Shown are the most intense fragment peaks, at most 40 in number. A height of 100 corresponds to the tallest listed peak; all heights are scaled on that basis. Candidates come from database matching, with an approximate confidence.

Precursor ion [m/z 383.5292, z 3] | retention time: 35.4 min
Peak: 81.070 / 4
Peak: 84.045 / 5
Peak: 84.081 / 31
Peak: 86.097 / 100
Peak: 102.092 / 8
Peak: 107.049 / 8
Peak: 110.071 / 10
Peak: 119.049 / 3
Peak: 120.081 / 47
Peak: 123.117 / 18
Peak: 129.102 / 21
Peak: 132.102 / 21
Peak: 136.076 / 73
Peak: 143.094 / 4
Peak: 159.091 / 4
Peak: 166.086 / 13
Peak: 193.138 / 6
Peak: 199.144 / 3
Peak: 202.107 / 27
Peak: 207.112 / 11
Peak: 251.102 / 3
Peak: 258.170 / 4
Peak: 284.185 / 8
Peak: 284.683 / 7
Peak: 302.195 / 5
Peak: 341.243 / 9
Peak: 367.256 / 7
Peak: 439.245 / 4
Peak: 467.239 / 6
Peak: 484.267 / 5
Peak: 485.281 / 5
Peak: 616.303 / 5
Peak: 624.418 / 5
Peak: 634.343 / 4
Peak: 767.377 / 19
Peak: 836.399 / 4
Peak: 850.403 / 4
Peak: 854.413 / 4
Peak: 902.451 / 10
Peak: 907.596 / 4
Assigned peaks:
84.081 → immonium K-NH3
86.097 → immonium L/I
120.081 → immonium F
132.102 → y1
136.076 → immonium Y
251.102 → internal YS
439.245 → a3
467.239 → b3
634.343 → b5-H2O
767.377 → b6
Likeliest peptide: RYFKGDYSI
Estimated confidence: very likely, 90%
Next best: none close
PTMs: none
Elemental formula: C54H77N13O15
Mass error: -0.4 ppm
Intensity explained: 58%
Source protein: Inositol 1,4,5-trisphosphate-gated calcium channel ITPR2 (ITPR2, Q14571)
Species: Homo sapiens
Neutral mass: 1147.566 Da
Order not shown by the fragments: R1-F3, K4-D6, Y7-S8

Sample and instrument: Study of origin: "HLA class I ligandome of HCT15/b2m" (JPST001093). The sample was sourced from Homo sapiens. The peptides went into the measurement without being digested by a protease. Recorded on Q Exactive.